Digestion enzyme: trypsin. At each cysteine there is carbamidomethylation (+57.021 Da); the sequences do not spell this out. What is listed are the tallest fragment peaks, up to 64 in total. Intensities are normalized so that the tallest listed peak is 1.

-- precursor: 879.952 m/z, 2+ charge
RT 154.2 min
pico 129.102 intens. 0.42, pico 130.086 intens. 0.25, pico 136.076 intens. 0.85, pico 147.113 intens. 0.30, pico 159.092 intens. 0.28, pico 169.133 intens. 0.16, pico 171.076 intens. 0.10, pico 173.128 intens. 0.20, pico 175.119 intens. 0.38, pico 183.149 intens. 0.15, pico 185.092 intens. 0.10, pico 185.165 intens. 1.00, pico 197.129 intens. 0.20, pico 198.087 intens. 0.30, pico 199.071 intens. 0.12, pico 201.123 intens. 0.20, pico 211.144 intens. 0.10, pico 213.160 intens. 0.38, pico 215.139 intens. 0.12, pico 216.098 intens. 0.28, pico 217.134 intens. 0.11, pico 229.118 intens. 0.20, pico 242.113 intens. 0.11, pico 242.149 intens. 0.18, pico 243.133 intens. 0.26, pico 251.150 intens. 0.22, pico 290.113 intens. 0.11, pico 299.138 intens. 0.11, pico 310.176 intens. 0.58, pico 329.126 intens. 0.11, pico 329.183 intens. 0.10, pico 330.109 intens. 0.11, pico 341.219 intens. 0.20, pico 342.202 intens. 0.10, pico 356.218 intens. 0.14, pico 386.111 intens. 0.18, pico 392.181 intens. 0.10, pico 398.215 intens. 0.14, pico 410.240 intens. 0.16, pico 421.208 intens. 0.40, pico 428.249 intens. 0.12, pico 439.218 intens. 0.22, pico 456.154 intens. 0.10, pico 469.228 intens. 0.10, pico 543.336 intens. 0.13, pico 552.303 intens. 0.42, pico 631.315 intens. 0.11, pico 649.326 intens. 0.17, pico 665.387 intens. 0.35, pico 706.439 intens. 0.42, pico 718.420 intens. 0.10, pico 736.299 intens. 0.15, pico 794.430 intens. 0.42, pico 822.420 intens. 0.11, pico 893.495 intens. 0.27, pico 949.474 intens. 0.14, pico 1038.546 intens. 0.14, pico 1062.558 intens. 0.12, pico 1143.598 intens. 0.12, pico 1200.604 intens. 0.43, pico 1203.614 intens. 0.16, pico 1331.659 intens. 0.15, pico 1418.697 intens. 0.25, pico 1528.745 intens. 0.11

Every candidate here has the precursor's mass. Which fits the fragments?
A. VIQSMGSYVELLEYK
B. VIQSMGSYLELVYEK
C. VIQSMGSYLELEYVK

A: VIQSMGSYVELLEYK.

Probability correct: 0.99
Peak assignments:
  147.11 y1
  310.18 y2
  439.22 y3
  552.30 y4
  665.39 y5
  794.43 y6
  893.50 y7
  1143.60 y9
  1200.60 y10
  1331.66 y11
  1418.70 y12
  213.16 b2
  341.22 b3
  428.25 b4
  129.10 y1-H2O
  130.09 y1-NH3
  421.21 y3-H2O
  1038.55 y8-H2O
  1528.75 y13-H2O
  410.24 b4-H2O
  185.17 a2
  198.09 int QS-H2O
  201.12 int VE-CO
  215.14 int EL-CO
  216.10 int QS
  229.12 int VE
  242.15 int IQ
  243.13 int EL
  329.18 int IQS
  342.20 int VEL
  356.22 int ELL
  392.18 int YVE
  136.08 imm. Y